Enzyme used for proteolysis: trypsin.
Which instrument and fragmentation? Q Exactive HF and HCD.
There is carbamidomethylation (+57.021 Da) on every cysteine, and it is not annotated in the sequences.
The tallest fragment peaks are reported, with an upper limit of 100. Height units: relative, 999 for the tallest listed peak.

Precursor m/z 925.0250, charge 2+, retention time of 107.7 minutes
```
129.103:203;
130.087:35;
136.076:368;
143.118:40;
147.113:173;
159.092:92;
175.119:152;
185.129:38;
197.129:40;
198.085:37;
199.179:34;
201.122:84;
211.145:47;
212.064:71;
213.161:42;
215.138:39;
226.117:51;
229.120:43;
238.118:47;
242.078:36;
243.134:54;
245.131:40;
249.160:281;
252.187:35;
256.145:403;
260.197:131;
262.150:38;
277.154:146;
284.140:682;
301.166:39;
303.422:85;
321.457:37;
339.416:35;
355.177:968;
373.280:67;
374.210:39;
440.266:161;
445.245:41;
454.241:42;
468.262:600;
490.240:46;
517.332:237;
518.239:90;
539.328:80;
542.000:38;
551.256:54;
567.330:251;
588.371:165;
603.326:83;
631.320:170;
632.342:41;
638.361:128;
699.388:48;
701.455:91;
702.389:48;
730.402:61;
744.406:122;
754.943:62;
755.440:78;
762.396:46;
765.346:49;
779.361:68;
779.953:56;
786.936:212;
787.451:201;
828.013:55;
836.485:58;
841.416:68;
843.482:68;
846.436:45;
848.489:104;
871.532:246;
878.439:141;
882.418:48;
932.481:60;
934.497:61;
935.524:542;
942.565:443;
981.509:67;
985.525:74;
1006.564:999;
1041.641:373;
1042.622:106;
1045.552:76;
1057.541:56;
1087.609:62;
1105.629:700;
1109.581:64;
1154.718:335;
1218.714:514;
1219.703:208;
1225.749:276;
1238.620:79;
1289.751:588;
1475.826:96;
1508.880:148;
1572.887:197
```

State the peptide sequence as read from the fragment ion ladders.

Neutral precursor mass: 1848.035 Da, from m/z 925.0250 at charge 2+.

We read the y series from the C-terminus, starting from water plus a proton (19.018):
y1 147.113: +128.095 = K
y2 260.197: +113.084 = L/I
y3 373.280: +113.083 = L/I
y5 517.332: +144.052 = a gap (could be G + S, in either order)
y6 588.371: +71.039 = A
y7 701.455: +113.084 = L/I
y8 848.489: +147.034 = M(+15.99)
y9 935.524: +87.035 = S
y10 1006.564: +71.040 = A
y11 1105.629: +99.065 = V
y12 1218.714: +113.085 = L/I
y13 1289.751: +71.037 = A
y14 1475.826: +186.075 = W
y15 1572.887: +97.061 = P
MH+ - last y ion: 276.16 = a gap (could be L/I + Y, in either order)

Stepping through the b ions from the N-terminus, beginning from a proton (1.007):
b2 277.154: +276.147 = a gap (could be L/I + Y, in either order)
b3 374.210: +97.056 = P
b5 631.320: +257.110 = a gap (could be A + W, or E + Q, in either order)
b6 744.406: +113.086 = L/I
b7 843.482: +99.076 = V

What the steps support is [276.147]PWALVASM[Oxidation]LA[144.052]LLK; they leave the rest open. Leu and Ile weigh the same, so both are written L.

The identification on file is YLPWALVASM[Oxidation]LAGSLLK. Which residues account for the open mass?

YL accounts for the 276.147 gap (calc. 276.147).
GS accounts for the 144.052 gap (calc. 144.053).
Peptide mass: 1848.022 Da (calculated).

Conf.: 0.99
Ion assignments:
1006.564,y10
355.177,int(PWA)
1105.629,y11
284.140,int(PW)
468.262,y9(2+)
1289.751,y13
935.524,y9
1218.714,y12
942.565,y10-64
256.145,int(PW-28)
136.076,imm. Y
1154.718,y12-64
249.160,a2
1225.749,y13-64
567.330,int(PWALV)
517.332,y5
786.936,y15(2+)
129.103,y1-18
1572.887,y15
147.113,y1
631.320,b5
588.371,y6
1508.880,y15-64
277.154,b2
260.197,y2
744.406,b6
848.489,y8
1475.826,y14
159.092,imm. W
701.455,y7
201.122,int(SL)
603.326,a5
755.440,y15-64(2+) iso1
843.482,b7
373.280,y3
754.943,y15-64(2+)
1087.609,y11-18
211.145,int(LP)
213.161,int(LV)
374.210,b3
185.129,int(AL)
130.087,y1-17